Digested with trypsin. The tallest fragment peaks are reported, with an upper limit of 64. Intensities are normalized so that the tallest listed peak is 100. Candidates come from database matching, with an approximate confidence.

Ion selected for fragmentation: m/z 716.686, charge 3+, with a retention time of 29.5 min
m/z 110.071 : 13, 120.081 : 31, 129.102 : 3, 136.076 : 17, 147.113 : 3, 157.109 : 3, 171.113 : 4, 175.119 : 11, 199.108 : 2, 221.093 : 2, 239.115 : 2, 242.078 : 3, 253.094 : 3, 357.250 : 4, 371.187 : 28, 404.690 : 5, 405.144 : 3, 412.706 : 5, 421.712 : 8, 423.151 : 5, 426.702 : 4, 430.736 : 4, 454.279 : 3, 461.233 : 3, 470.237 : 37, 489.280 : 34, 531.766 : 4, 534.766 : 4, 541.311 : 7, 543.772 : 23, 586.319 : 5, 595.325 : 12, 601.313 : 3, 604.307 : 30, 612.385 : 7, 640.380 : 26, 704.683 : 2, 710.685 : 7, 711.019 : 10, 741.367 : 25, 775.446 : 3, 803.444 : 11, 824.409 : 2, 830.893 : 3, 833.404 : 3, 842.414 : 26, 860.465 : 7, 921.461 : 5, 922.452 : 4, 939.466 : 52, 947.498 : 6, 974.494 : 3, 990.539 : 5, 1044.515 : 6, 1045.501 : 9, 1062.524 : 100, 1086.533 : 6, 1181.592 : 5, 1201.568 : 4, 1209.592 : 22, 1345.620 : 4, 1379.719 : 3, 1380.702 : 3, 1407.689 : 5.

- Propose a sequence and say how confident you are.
  RPSLSVYGSDFPTHDGTGVR
Match probability: 99%

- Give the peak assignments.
  1062.524 b10
939.466 y9
470.237 y9²⁺
489.280 y5
120.081 F immonium
604.307 y6
371.187 y7²⁺
842.414 y8
640.380 b6
741.367 y7
543.772 y10²⁺
1209.592 b11
136.076 Y immonium
110.071 H immonium
175.119 y1
803.444 b7
711.019 prec-NH3³⁺
1045.501 b10-NH3
421.712 y8²⁺
710.685 prec-H2O³⁺
612.385 a6
541.311 b5
860.465 b8
947.498 b9
1086.533 y10
1044.515 b10-H2O
921.461 y9-H2O
1181.592 a11
412.706 y8-H2O²⁺
423.151 int YGSD
1407.689 b13
171.113 int PT-CO
1345.620 y13
531.766 b10²⁺
1201.568 y11
430.736 b8²⁺
534.766 y10-H2O²⁺
461.233 y9-H2O²⁺
157.109 y1-H2O
775.446 a7
253.094 int HD
454.279 b4
199.108 int PT
824.409 y8-H2O
239.115 int TH
221.093 int YG